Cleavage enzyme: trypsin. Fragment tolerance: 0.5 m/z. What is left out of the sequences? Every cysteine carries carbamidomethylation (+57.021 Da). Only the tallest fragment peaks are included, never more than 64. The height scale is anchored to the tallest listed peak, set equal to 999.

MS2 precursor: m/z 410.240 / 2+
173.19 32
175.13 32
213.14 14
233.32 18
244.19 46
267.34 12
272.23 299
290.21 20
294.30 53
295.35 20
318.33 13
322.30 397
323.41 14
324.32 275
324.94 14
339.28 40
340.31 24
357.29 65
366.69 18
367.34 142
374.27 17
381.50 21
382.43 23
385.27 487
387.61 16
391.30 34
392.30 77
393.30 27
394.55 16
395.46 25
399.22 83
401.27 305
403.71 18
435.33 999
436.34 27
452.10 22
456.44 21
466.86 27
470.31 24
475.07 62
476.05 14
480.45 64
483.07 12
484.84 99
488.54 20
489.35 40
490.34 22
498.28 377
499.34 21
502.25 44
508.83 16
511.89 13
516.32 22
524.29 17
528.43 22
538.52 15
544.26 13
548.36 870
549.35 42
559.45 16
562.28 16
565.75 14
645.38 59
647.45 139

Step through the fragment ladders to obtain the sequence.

The precursor is at m/z 410.240, its charge is 2+, and its neutral mass is 818.465 Da.

y ions in order from the C-terminus, measured from water plus a proton (19.018):
y1 175.13: +156.11 = R
y2 322.30: +147.17 = F
y3 435.33: +113.03 = L/I
y4 548.36: +113.03 = L/I
y5 647.45: +99.09 = V
From the last y ion to the intact peptide (MH+): 172.02 = possibly A + T, or D + G (order not shown)

b series, read from the N-terminus, beginning at a proton (1.007):
b2 173.19: +172.18 = possibly A + T, or D + G (order not shown)
b3 272.23: +99.04 = V
b4 385.27: +113.04 = L/I
b5 498.28: +113.01 = L/I
b6 645.38: +147.10 = F
From the final b ion to the full peptide (MH+, water subtracted): 156.08 = R

Together the steps give {172.18}VLLFR, with each open stretch written as its mass. L = Leu or Ile.

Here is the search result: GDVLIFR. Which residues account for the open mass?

172.18: GD, 172.048 by calculation
Its calculated mass is 818.465 Da, and the precursor gives 818.465.

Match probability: 99%
Matched peaks: 173.19: b2+; 175.13: y1+; 244.19: a3+; 272.23: b3+; 322.30: y2+; 324.32: y5++; 357.29: a4+; 367.34: b4-H2O+; 385.27: b4+; 401.27: p-H2O++; 435.33: y3+; 436.34: y3+ 13C; 470.31: a5+; 498.28: b5+; 499.34: b5+ 13C; 548.36: y4+; 549.35: y4+ 13C; 645.38: b6+; 647.45: y5+